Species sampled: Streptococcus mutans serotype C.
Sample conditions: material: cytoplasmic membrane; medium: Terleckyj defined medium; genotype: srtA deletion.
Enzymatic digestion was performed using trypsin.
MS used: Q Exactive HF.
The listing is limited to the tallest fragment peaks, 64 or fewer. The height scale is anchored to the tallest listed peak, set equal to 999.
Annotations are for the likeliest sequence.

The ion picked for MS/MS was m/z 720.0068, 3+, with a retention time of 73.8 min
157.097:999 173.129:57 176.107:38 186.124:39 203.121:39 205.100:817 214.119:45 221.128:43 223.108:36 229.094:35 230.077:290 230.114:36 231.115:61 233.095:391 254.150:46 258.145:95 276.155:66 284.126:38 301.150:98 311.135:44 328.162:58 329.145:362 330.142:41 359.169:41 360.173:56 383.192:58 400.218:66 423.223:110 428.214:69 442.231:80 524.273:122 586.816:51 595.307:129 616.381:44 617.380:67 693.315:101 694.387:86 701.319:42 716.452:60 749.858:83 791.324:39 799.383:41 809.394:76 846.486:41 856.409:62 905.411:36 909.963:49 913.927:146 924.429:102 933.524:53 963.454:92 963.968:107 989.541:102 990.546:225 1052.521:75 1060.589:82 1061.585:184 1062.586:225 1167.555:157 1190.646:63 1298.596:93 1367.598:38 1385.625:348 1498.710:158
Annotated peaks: 276.155 (y2 +EK), 423.223 (y3 +F), 524.273 (y4 +T), 595.307 (y5 +A), 694.387 (y6 +V), 809.394 (y7 +D), 924.429 (y8 +D), 1052.521 (y9 +K), 1167.555 (y10 +D), 1298.596 (y11 +M), 1385.625 (y12 +S), 693.315 (y12^2), 1498.710 (y13 +I), 749.858 (y13^2), 799.383 (y14^2 +V), 856.409 (y15^2 +N), 913.927 (y16^2 +N(deam)), 963.454 (y17^2 +V), 233.095 (b2 +TM), 258.145 (y2-H2O), 1367.598 (y12-H2O), 905.411 (y16-NH3^2), 205.100 (a2), 186.124 (int(NV-CO)), 203.121 (int(MV-CO)), 214.119 (int(NV)), 230.077 (int(N(deam)N)), 231.115 (int(MV)), 329.145 (int(VN(deam)N)), 428.214 (int(VN(deam)NV)), 442.231 (int(N(deam)NVI))
Candidates, best first:
1. TMVN(deam)NVISMDKDDVATFEK [fairly high, 90%]
2. TMVNN(deam)VISMDKDDVATFEK [very low, 10%]
Same sequence; the site is what is uncertain.
Modifications: deamidation on N4
Formula: C91H148N22O34S2
Error: +0.7 ppm
Intensity explained: 58%
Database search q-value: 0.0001
Source protein: PTS system mannose-specific EIIAB component (IGS65_009095, A0AAX1K2V9)
Position in protein: 281-299
Protein's organism: Streptococcus mutans
Residues whose order the peaks leave open: T1-M2, E18-K19